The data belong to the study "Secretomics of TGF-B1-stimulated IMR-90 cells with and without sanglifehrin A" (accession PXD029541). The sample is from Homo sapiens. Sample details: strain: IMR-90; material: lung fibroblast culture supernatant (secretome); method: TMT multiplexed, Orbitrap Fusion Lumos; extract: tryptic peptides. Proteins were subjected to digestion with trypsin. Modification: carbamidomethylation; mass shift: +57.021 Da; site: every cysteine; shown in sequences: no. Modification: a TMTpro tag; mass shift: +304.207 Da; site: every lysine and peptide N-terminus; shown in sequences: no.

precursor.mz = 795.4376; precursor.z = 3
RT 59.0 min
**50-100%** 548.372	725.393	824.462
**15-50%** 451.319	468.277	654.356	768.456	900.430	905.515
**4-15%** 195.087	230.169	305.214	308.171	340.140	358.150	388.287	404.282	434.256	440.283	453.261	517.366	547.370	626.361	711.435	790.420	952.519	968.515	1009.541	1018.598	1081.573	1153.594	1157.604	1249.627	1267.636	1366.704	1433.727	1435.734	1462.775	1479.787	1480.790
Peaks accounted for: none made
Call: no confident match